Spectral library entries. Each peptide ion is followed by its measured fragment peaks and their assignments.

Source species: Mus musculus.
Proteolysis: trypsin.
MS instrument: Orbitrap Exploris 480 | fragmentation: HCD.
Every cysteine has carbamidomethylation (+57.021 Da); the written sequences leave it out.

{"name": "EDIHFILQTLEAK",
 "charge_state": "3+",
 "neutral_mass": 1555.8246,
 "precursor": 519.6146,
 "data": [[110.071,527,"imm H"],[120.081,808,"imm F"],[129.102,418,"y1-18"],[130.086,173,"y1-17"],[136.075,162],[143.117,87],[147.113,389,"y1"],[175.119,144],[187.144,225,"int. TL-28"],[197.128,105,"int. TL-18"],[199.071,68],[200.140,101,"y2-18"],[201.122,81,"y2-17"],[215.139,308,"int. TL"],[218.150,692,"y2"],[233.164,109],[242.148,73,"int. LQ"],[243.133,134,"int. LE"],[244.166,88],[249.124,100],[251.150,146,"int. IH"],[277.117,113],[280.164,78],[285.133,102,"int. HF"],[308.159,115],[326.171,71,"int. TLE-18"],[329.182,384,"y3-18"],[344.180,132,"int. TLE"],[347.191,274,"y3"],[355.187,324],[366.177,66,"int. DIH"],[370.229,100],[398.217,170,"int. IHF"],[435.270,78],[449.214,191],[454.229,90],[455.215,74],[460.277,332,"y4"],[467.222,86,"a4"],[477.209,858,"b4-18"],[495.220,324,"b4"],[511.301,80,"int. IHFI"],[550.294,106],[551.252,73],[560.295,144],[561.323,658,"y5"],[596.281,288],[609.329,70],[614.294,146,"a5"],[624.277,999,"b5-18"],[642.287,544,"b5"],[654.345,159],[671.373,160,"y6-18"],[672.357,472,"y6-17"],[673.371,207],[689.382,286,"y6"],[709.369,135],[737.360,658,"b6-18"],[755.372,320,"b6"],[767.432,82],[795.384,73],[802.473,131,"y7"],[850.446,150,"b7-18"],[868.457,97,"b7"]]}
Confidence: confident, 99%

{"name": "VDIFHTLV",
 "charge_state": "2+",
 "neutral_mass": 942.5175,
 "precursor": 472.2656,
 "data": [[110.071,375,"imm H"],[118.086,87,"y1"],[120.081,999,"imm F"],[129.102,195],[130.086,116],[136.075,91],[143.118,67],[147.113,216],[161.075,67],[169.097,158],[173.129,63],[175.118,83],[177.102,52],[187.108,202,"a2"],[189.069,144],[201.123,99],[205.098,63],[215.102,186,"b2"],[215.140,50],[227.807,80],[233.165,168],[239.114,134],[260.197,125],[261.160,68],[267.149,54],[273.161,50],[285.134,220],[295.145,68],[330.182,67],[347.229,220],[348.190,52],[352.163,139],[353.172,62],[368.170,51,"int. FHT-18"],[386.180,106,"int. FHT"],[387.203,48],[398.218,137,"int. IFH"],[428.261,67],[451.266,134,"y4-18"],[460.313,160],[469.278,129,"y4"],[481.254,101],[485.253,51],[499.264,108,"int. IFHT"],[513.244,117,"int. DIFH"],[534.270,62],[566.329,49],[575.332,75],[596.282,95],[598.338,78,"y5-18"],[607.378,200],[612.337,61],[614.292,180],[616.347,54,"y5"],[665.390,52],[681.350,62],[682.340,87],[695.345,48,"b6-18"],[709.364,73],[727.376,60],[754.452,91],[811.471,306],[826.438,77,"b7"],[844.448,56,"y7"]]}
Confidence: confident, 99%

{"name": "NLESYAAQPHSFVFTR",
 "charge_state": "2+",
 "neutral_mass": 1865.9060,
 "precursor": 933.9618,
 "data": [[110.060,40],[110.071,47,"imm H"],[129.102,49],[136.075,84,"imm Y"],[147.113,39],[175.119,179,"y1"],[183.113,44],[200.139,389,"a2"],[211.106,36,"b2-17"],[228.134,334,"b2"],[235.118,38,"int. PH"],[244.165,45],[272.135,39],[322.141,66,"int. SYA"],[340.150,48,"b3-17"],[357.176,173,"b3"],[359.119,44],[361.244,53],[362.133,41],[373.183,53],[423.236,87,"y3"],[426.198,99,"b4-18"],[427.187,53,"b4-17"],[433.170,35],[443.138,34],[444.208,87,"b4"],[465.246,33],[474.330,38],[475.219,44],[495.762,45,"y8^2"],[522.304,42,"y4"],[545.197,38],[551.280,48,"y9-17^2"],[559.262,42],[574.237,43],[589.261,55,"b5-18"],[639.262,36],[647.325,678],[657.270,79],[661.284,54,"b6-17"],[669.375,66,"y5"],[675.281,43],[678.308,52,"b6"],[732.321,38,"b7-17"],[756.400,137,"y6"],[763.412,33],[819.373,455],[890.358,48],[893.463,70,"y7"],[906.483,154],[916.440,124],[917.369,126],[925.479,42],[973.491,66,"y8-17"],[990.514,999,"y8"],[1100.571,33,"y9-18"],[1101.552,67,"y9-17"],[1118.573,204,"y9"],[1189.610,309,"y10"],[1260.647,257,"y11"],[1423.713,99,"y12"],[1510.741,154,"y13"],[1639.795,56,"y14"],[1640.788,75,"y14 isotope"]]}
Confidence: confident, 99%

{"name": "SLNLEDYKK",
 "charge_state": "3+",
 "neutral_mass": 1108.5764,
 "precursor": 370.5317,
 "data": [[110.071,119],[115.086,27],[120.081,223],[128.107,92],[129.065,74],[129.102,503,"y1-18"],[129.114,28],[130.086,105,"y1-17"],[136.076,209,"imm Y"],[141.066,38],[141.102,44],[143.118,34],[147.113,144,"y1"],[155.118,100],[158.092,33],[159.076,41],[169.134,45],[173.109,32],[173.128,999,"a2"],[173.148,32],[175.119,576],[183.112,127,"b2-18"],[197.128,50],[200.139,270],[201.123,146,"b2"],[211.108,35],[211.145,27],[212.140,43],[213.087,45],[215.138,46],[219.639,57,"y3^2"],[227.809,28],[228.133,80],[230.150,38],[240.135,53],[241.658,86],[243.134,32],[245.077,34],[255.144,129],[272.171,144],[275.208,72,"y2"],[292.167,92],[294.148,56],[332.669,29,"y5-18^2"],[335.218,52],[352.218,65],[353.231,33],[354.213,74],[358.162,28,"int. LED"],[385.256,39],[403.209,39],[407.234,42],[438.271,118,"y3"],[472.288,52],[482.308,430],[547.322,47],[553.295,100,"y4"],[581.374,36],[604.339,65],[664.325,70,"y5-18"],[668.343,47],[682.341,201,"y5"],[795.425,56,"y6"],[805.407,58]]}
Confidence: confident, 99%

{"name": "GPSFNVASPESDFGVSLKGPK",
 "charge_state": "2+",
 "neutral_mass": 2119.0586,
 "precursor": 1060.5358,
 "data": [[120.080,54,"imm F"],[127.086,104,"a2"],[129.102,89,"y1-18"],[155.081,82,"b2"],[186.123,39,"int. KG"],[214.118,60,"a3"],[224.102,88,"b3-18"],[242.113,124,"b3"],[244.165,51,"y2"],[262.118,67,"int. FN"],[301.187,207,"y3"],[314.149,52],[343.176,74],[361.187,130,"int. FNV"],[371.171,80,"b4-18"],[429.163,54,"int. PESD"],[429.281,159,"y4"],[440.192,100],[446.202,91,"int. PSFN"],[458.203,71],[468.187,83],[485.215,53,"b5-18"],[486.197,183,"b5-17"],[503.224,100,"b5"],[542.365,77,"y5"],[545.272,57,"int. PSFNV"],[557.271,130],[567.255,106],[574.298,132,"a6"],[584.281,76,"b6-18"],[585.266,275,"b6-17"],[602.292,139,"b6"],[628.308,72],[629.399,227,"y6"],[638.292,54],[655.317,51,"b7-18"],[656.304,105,"b7-17"],[673.329,99,"b7"],[680.858,54,"y13^2"],[715.345,43],[724.363,43],[725.324,58],[732.327,65],[742.350,75,"b8-18"],[743.338,63,"b8-17"],[760.363,114,"b8"],[785.488,115,"y8"],[819.351,62],[932.565,228],[1047.583,61,"y10"],[1051.538,42,"parent-18^2"],[1052.025,52,"parent-17^2"],[1117.555,63],[1134.615,141,"y11"],[1263.657,54,"y12"],[1275.618,40],[1342.701,57,"y13-18"],[1360.711,999,"y13"],[1429.729,51,"y14-18"],[1447.742,565,"y14"],[1500.767,62,"y15-18"],[1518.779,613,"y15"],[1617.848,117,"y16"],[1731.898,68,"y17"]]}
Confidence: confident, 99%